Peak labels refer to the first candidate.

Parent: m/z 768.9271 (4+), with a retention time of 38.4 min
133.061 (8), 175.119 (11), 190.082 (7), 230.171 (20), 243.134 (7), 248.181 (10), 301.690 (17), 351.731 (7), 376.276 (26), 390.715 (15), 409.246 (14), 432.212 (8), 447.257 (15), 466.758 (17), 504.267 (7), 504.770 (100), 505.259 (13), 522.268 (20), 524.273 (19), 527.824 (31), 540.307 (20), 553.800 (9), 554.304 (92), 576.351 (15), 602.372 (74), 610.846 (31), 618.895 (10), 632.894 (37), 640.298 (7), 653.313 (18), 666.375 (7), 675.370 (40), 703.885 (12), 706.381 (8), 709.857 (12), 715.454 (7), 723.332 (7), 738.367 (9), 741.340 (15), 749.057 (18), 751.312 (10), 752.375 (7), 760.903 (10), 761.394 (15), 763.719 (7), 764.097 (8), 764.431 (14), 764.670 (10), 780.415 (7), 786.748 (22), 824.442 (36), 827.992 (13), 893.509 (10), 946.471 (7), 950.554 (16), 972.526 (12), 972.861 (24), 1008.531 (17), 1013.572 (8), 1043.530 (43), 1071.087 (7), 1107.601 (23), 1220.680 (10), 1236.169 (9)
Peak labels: 376.276 [y1], 602.372 [y3], 301.690 [y3^2], 715.454 [y4], 827.992 [y11^2], 1013.572 [y14^2], 1071.087 [y15^2], 351.731 [b2^2], 409.246 [b3^2], 466.758 [b4^2], 524.273 [b5^2], 653.313 [b7^2], 709.857 [b8^2], 738.367 [b9^2], 749.057 [b14^3], 786.748 [b15^3], 1236.169 [b16^2], 824.442 [b16^3], 764.670 [prec-NH3^4], 230.171 [cleaved tag]
Interpretation: [TMT6plex]-K[TMT6plex]DDDDEEIGGPK[TMT6plex]EELIPEK[TMT6plex]
Confidence: near certain
Runners-up: nothing close
Calculated mass: 3071.6686 Da; Precursor mass error: +3.5 ppm; Share of listed intensity explained: 31%; Species: Rattus norvegicus; Neutral mass: 3071.679 Da; Order not shown by the fragments: K1-D2, G10-E14, P17-E18

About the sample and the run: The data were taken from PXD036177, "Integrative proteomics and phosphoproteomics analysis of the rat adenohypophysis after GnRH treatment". Organism(s): Rattus norvegicus. Digestion was done with trypsin. Data were collected with HCD fragmentation on Q Exactive HF.